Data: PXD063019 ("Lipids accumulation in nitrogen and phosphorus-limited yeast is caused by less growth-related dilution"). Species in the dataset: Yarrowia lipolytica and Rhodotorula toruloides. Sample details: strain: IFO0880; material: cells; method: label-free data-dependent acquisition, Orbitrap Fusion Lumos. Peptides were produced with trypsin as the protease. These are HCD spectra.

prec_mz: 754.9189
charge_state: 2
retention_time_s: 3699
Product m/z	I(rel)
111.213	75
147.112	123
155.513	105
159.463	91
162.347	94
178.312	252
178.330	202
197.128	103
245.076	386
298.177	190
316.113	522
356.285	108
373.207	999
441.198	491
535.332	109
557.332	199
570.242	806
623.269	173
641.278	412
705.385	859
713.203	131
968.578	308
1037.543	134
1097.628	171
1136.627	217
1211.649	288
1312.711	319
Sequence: VPTNEGLQIALPEK
P(correct): 99%
Modified residues: none
Formula: C67H113N17O22
Calculated monoisotopic mass: 1507.8246 Da
Precursor error: -0.9 ppm
Matched intensity: 48%
Bond coverage: 8 of 13
From protein: Putative nucleus protein (FGENESH: predicted gene_15.81, A0A0K3CMQ2)
Position in protein: 160-173
Taxon: Rhodotorula toruloides
Neutral mass: 1507.823 Da
Residues whose order the peaks leave open: G6-I9, A10-L11, P12-E13
Ion assignments: y1 at 147.112, b2 at 197.128, b3 at 298.177, y3 at 373.207, y5 at 557.332, y13²⁺ at 705.385, y9 at 968.578, y10 at 1097.628, b11 at 1136.627, y11 at 1211.649, y12 at 1312.711